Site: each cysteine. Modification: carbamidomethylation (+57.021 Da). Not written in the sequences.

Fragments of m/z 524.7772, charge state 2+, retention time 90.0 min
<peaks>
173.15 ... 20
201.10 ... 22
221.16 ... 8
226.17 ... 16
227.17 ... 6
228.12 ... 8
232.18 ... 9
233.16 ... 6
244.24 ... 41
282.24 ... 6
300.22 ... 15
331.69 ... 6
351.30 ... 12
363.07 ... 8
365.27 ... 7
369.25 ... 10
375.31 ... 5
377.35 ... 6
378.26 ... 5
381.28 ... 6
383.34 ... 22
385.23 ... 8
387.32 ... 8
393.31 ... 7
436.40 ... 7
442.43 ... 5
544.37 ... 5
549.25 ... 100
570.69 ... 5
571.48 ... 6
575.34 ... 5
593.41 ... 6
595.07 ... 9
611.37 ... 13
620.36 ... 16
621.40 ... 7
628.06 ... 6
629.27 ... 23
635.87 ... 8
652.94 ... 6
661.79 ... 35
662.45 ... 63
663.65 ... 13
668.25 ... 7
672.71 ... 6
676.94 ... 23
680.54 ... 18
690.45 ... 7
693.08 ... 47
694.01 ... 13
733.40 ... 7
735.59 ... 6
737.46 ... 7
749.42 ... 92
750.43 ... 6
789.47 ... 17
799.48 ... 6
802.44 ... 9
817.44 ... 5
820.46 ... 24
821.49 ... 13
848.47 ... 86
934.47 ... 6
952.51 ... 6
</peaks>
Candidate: SIVSIEGMGR
Probability: 99%
Not ruled out: none
Modified residues: none | Precursor mass error: +1.5 ppm | Backbone bonds with an ion: 7 of 9 | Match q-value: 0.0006 | Observed mass: 1047.540 Da
Marked peaks: 173.15 = a2 | 201.10 = b2 | 232.18 = y2 | 282.24 = b3-H2O | 300.22 = b3 | 331.69 = y6++ | 363.07 = y3 | 369.25 = b4-H2O | 375.31 = y7++ | 387.32 = b4 | 549.25 = y5 | 611.37 = b6-H2O | 629.27 = b6 | 662.45 = y6 | 749.42 = y7 | 750.43 = y7 isotope | 789.47 = a8 | 799.48 = b8-H2O | 817.44 = b8 | 848.47 = y8

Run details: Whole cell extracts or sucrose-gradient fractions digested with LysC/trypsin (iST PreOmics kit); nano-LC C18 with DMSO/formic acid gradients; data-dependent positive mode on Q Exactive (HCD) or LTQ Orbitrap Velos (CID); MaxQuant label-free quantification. Experimental condition: organism: Bdellovibrio bacteriovorus; material: cells; extract: sucrose gradient top fraction (soluble cytosolic proteins); method: LTQ Orbitrap Velos, CID, 120 min stepped gradient. The protease used was trypsin. These are CID spectra. Low-resolution MS/MS; allow 0.5 m/z on fragment masses.